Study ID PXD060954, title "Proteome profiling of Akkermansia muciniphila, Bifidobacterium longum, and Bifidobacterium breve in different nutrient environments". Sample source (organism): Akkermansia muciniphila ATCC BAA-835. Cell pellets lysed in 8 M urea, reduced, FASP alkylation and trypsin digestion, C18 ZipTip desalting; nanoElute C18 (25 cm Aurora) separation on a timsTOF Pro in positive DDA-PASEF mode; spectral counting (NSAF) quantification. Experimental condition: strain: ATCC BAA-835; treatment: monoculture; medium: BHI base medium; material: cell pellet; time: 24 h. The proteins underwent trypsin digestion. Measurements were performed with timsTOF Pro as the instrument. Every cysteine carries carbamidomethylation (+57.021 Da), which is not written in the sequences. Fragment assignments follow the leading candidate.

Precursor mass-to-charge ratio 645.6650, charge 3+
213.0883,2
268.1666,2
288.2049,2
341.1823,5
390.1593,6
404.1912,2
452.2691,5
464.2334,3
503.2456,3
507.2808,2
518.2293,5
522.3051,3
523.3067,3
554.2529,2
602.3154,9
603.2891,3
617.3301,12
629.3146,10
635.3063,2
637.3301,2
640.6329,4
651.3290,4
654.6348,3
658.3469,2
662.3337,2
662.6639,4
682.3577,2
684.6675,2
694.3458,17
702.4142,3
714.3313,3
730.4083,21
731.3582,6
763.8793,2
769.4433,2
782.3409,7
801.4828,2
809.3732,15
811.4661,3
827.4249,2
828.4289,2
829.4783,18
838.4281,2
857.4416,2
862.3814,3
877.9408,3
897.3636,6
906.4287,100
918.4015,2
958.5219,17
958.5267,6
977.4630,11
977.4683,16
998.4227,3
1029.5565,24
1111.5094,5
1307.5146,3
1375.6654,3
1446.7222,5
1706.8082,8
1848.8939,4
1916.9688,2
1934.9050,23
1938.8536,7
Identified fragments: PN(+0.98) internal (213.0883), y2 (288.2049), PYEI internal (503.2456), y4 (522.3051), PYEIV internal (602.3154), y11++ (603.2891), b5 (617.3301), y5 (637.3301), y12-NH3++ (651.3290), y6 (694.3458), a6 (702.4142), b6 (730.4083), PYEIVE internal (731.3582), a7 (801.4828), y7 (809.3732), b7-H2O (811.4661), b7 (829.4783), y8 (906.4287), b8 (958.5267), y9 (977.4683), b9 (1029.5565)
Best hit: KVPYEIVEAPN(+0.98)GDAYIR [99%]
Modifications: deamidation on N11 | Formula: C88H135N21O28 | Monoisotopic mass: 1933.9785 Da | Precursor error: -2.8 ppm | Cleavages seen: 10 of 16 | From protein: Chaperone protein DnaK (dnaK, B2UKV6) | Position in protein: 86-102 | Measured neutral mass: 1933.973 Da